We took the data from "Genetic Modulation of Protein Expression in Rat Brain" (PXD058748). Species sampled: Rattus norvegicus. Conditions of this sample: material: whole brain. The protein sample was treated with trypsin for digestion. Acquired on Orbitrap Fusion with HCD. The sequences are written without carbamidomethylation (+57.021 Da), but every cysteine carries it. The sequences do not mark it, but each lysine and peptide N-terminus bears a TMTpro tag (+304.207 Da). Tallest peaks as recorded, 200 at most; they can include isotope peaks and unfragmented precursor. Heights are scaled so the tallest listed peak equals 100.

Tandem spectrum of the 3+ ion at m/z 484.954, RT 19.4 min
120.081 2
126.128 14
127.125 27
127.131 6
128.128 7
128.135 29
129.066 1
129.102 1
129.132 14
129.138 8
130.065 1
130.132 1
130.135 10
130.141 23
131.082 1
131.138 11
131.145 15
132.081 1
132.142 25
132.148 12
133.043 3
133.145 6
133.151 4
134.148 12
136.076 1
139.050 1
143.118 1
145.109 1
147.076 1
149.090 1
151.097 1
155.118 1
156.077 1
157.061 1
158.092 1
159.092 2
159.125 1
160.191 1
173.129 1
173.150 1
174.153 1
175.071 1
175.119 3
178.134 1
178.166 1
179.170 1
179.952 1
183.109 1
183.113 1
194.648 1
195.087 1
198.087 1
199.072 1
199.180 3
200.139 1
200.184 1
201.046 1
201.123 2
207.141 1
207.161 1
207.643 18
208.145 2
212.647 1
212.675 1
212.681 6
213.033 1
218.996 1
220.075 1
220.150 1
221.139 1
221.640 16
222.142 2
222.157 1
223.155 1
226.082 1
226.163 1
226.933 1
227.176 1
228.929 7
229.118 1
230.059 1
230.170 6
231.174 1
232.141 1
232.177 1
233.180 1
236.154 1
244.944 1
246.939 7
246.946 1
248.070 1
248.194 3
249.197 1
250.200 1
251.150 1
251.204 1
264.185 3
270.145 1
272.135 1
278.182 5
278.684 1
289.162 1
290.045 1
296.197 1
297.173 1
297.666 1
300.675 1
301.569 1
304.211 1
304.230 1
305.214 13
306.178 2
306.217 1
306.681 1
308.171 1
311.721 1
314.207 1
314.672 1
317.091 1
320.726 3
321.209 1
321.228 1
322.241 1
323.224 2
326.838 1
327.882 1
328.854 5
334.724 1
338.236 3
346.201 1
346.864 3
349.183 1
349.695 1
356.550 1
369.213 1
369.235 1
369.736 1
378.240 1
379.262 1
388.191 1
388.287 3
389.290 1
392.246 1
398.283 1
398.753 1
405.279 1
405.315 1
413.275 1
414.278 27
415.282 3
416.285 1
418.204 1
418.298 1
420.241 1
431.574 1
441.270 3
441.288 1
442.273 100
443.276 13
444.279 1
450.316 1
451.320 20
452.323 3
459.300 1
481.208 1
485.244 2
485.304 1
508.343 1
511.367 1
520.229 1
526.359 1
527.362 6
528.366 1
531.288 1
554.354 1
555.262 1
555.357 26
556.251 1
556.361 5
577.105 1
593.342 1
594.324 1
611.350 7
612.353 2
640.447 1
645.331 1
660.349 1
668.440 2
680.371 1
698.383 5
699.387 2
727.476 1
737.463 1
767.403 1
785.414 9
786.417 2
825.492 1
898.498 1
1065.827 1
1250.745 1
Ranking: {"HLISSCK": 0.99}
Mods: only the fixed ones | Monoisotopic mass: 1451.8416 Da | Intensity explained: 78% | Cleavages seen: 6 of 6 | Species: Rattus norvegicus | Measured neutral mass: 1451.840 Da | Order not shown by the fragments: none
Assigned peaks: 126.128 [reporter ion], 127.125 [reporter ion], 127.131 [reporter ion], 128.128 [reporter ion], 128.135 [reporter ion], 129.132 [reporter ion], 129.138 [reporter ion], 130.132 [reporter ion], 130.135 [reporter ion], 130.141 [reporter ion], 131.138 [reporter ion], 131.145 [reporter ion], 132.142 [reporter ion], 132.148 [reporter ion], 133.043 [Imm-C(cam)], 133.145 [reporter ion], 133.151 [reporter ion], 134.148 [reporter ion], 147.076 [internal SS-CO], 157.061 [internal SS-H2O], 173.129 [internal IS-CO], 175.071 [internal SS], 183.113 [internal IS-H2O], 199.180 [internal LI-CO], 200.184 [internal LI-CO iso1], 201.123 [internal IS], 220.075 [internal SC-CO], 221.640 [b1++], 222.142 [b1++ iso1], 226.163 [y1++], 227.176 [internal LI], 230.059 [internal SC-H2O], 248.070 [internal SC], 278.182 [b2++], 278.684 [b2++ iso1], 296.197 [internal LIS-H2O], 297.666 [y2-NH3++], 305.214 [whole tag], 306.178 [y2++], 306.217 [whole tag iso1], 306.681 [y2++ iso1], 314.207 [internal LIS], 334.724 [b3++], 349.695 [y3++], 369.235 [b4-H2O++], 369.736 [b4-H2O++ iso1], 378.240 [b4++], 414.278 [a1], 415.282 [a1 iso1], 416.285 [a1 iso2], 442.273 [b1], 443.276 [b1 iso1], 444.279 [b1 iso2], 451.320 [y1], 452.323 [y1 iso1], 527.362 [a2], 528.366 [a2 iso1], 555.357 [b2], 556.361 [b2 iso1], 593.342 [y2-H2O], 594.324 [y2-NH3], 611.350 [y2], 612.353 [y2 iso1], 640.447 [a3], 668.440 [b3], 680.371 [y3-H2O], 698.383 [y3], 699.387 [y3 iso1], 737.463 [b4-H2O], 767.403 [y4-H2O], 785.414 [y4], 786.417 [y4 iso1], 898.498 [y5]